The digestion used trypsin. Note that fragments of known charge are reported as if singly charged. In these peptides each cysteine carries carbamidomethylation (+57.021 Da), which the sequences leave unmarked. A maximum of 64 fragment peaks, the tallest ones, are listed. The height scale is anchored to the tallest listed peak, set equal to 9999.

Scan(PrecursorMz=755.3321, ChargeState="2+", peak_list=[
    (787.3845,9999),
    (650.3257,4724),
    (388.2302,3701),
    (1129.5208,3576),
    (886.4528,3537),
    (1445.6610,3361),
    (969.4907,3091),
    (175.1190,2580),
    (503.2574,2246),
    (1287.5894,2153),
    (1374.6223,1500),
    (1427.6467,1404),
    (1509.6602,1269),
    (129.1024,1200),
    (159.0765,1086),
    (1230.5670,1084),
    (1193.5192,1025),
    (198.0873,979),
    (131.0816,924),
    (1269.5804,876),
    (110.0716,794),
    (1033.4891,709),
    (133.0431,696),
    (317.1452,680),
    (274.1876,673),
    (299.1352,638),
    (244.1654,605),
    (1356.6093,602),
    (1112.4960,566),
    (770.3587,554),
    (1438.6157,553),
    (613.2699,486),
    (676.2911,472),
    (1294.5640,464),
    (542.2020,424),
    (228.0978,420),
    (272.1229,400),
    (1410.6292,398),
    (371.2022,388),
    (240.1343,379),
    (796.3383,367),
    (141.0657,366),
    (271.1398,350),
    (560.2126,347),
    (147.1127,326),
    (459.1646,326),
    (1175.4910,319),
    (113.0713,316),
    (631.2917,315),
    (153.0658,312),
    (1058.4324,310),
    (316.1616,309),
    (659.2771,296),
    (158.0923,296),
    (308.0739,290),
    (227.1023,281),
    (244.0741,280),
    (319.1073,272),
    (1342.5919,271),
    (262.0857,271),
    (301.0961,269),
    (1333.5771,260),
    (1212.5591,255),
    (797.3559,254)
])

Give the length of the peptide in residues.
Peptide length = 13 residues.

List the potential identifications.
1. ASGTCM(ox)VHFDNVR [0.99]

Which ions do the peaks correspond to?
110.0716 -> imm H | 131.0816 -> a2 | 133.0431 -> imm C(cam) | 141.0657 -> b2-H2O | 158.0923 -> y1-NH3 | 159.0765 -> b2 | 175.1190 -> y1 | 198.0873 -> b3-H2O | 244.0741 -> int TC-H2O | 262.0857 -> int TC | 274.1876 -> y2 | 299.1352 -> b4-H2O | 301.0961 -> int GTC-H2O | 308.0739 -> int CM(ox) | 317.1452 -> b4 | 319.1073 -> int GTC | 371.2022 -> y3-NH3 | 388.2302 -> y3 | 459.1646 -> b5-H2O | 503.2574 -> y4 | 560.2126 -> b6-CH4SO | 650.3257 -> y5 | 659.2771 -> b12-H2O^2 | 676.2911 -> y11^2 | 770.3587 -> y6-NH3 | 787.3845 -> y6 | 796.3383 -> b8-CH4SO | 886.4528 -> y7 | 969.4907 -> y8-CH4SO | 1033.4891 -> y8 | 1058.4324 -> b10-CH4SO | 1129.5208 -> y9-CH4SO | 1193.5192 -> y9 | 1230.5670 -> y10-CH4SO | 1287.5894 -> y11-CH4SO | 1294.5640 -> y10 | 1333.5771 -> y11-H2O | 1374.6223 -> y12-CH4SO | 1438.6157 -> y12 | 1509.6602 -> p

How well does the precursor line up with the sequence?
-0.3 ppm, based on a calculated m/z of 755.3323.